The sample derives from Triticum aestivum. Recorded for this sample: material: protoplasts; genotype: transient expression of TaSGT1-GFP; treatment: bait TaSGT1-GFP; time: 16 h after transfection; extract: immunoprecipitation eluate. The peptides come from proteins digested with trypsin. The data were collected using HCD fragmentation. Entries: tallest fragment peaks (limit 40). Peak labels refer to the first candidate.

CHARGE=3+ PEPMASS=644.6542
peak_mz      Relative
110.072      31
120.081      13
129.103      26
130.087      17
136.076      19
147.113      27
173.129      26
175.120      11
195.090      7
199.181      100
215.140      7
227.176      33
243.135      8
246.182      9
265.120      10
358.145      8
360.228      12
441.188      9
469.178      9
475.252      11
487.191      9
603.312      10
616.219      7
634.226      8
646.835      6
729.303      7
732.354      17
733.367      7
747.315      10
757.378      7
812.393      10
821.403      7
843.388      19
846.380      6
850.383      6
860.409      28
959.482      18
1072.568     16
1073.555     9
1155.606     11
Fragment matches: 147.113 [y1], 246.182 [y2], 360.228 [y3], 475.252 [y4], 603.312 [y5], 732.354 [y6], 959.482 [y8], 227.176 [b2], 129.103 [y1-H2O], 130.087 [y1-NH3], 843.388 [y7-NH3], 1155.606 [y10-CH4SO], 199.181 [a2], 195.090 [int GH], 215.140 [int LE-CO], 243.135 [int LE], 487.191 [int EYGH], 110.072 [immonium H], 136.076 [immonium Y]
Rank 1: LLEYGHM(ox)LVQEQDNVK - 99%
Calculated mass: 1930.9459 Da